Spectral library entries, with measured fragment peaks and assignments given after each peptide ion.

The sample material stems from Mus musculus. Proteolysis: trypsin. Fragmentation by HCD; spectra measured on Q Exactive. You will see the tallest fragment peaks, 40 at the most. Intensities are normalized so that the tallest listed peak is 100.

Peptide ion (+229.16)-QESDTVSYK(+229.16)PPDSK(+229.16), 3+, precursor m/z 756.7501
```text
110.0718[9.2]
175.1192[9.0]
176.1599[7.2]
186.1531[6.0]
188.1599[8.6]
230.1704[100.0] <tag ion>
249.1349[9.9]
277.1295[10.1]
330.2340[8.5] <a1>
331.2186[6.1]
332.1721[6.8]
358.2290[11.8] <b1>
376.2759[15.5] <y1>
386.7240[5.8] <y5²⁺>
424.1653[12.9]
445.2616[8.1]
463.3083[53.3] <y2>
487.2723[10.3] <b2>
578.3356[6.9] <y3>
615.3035[5.4]
629.3088[7.5]
638.8063[7.8]
660.8203[10.7]
675.3876[13.1] <y4>
689.3309[19.3] <b4>
703.3474[6.9]
704.8873[9.8]
705.3878[46.3]
724.8924[6.5]
734.9071[10.3]
748.9048[12.6] <b9²⁺>
772.4405[42.5] <y5>
781.4651[6.0]
790.3799[8.1] <b5>
889.4449[6.9] <b6>
903.9722[5.4]
965.5162[8.5]
976.4854[5.4] <b7>
1056.5586[7.1]
1156.5665[5.5]
```
Assignment confidence: 99%

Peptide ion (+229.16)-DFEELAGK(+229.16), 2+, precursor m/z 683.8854
```text
110.0718[11.3]
120.0812[9.9] <immonium F>
123.1172[7.2]
136.0759[10.9]
175.1191[22.6]
186.1127[6.6]
186.1533[9.8]
188.1603[13.7]
202.1077[39.0]
214.1074[6.6]
230.1705[100.0] <tag ion>
273.2127[20.4]
284.1858[22.6]
345.1973[65.4] <b1>
358.2287[8.4]
359.0284[12.1]
376.2763[40.1] <y1>
433.2978[37.6] <y2>
464.2722[15.9] <a2>
470.2430[8.2]
471.3126[8.8]
485.2868[9.4]
492.2663[17.9] <b2>
504.3354[38.6] <y3>
505.3194[7.7]
523.3187[7.8]
593.3145[11.5] <a3>
617.4191[22.2] <y4>
621.3087[33.5] <b3>
722.3555[13.5] <a4>
746.4626[13.2] <y5>
750.3508[50.4] <b4>
835.4424[7.3] <a5>
863.4354[28.7] <b5>
875.5044[7.4] <y6>
934.4735[18.0] <b6>
1022.5637[9.8] <y7>
1208.6385[7.2]
1209.6370[15.1]
1211.6453[17.8]
```
Assignment confidence: 99%

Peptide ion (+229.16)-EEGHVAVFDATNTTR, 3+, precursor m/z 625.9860
```text
110.0717[53.2] <immonium H>
120.0812[6.3] <immonium F>
143.1181[4.2] <internal VA-CO>
158.0926[3.8] <y1-NH3>
167.0929[3.7]
171.1131[4.2] <internal VA>
175.1192[11.9] <y1>
230.1705[7.8] <tag ion>
263.1029[2.1] <internal FD>
318.6686[5.2]
327.1733[3.4]
327.6743[100.0]
331.2183[2.3] <a1>
341.1706[3.3]
341.6717[94.7] <b4²⁺>
359.2129[8.0] <b1>
376.2762[1.9]
377.2089[7.2]
391.2059[23.7] <b5²⁺>
426.7249[19.3] <b6²⁺>
460.2613[3.3] <a2>
487.3055[2.3]
488.2562[13.9] <b2>
491.2590[2.7] <y4>
517.2825[2.7] <a3>
545.2775[48.3] <b3>
562.3188[3.0]
575.3102[6.2]
592.3057[4.0] <y5>
619.3161[2.1]
638.3456[3.5]
654.3412[12.0] <a4>
663.3424[22.3] <y6>
682.3362[36.5] <b4>
778.3696[9.4] <y7>
779.3609[2.1]
908.4651[2.6]
925.4379[14.1] <y8>
1024.5070[6.8] <y9>
1095.5465[7.8] <y10>
```
Assignment confidence: 99%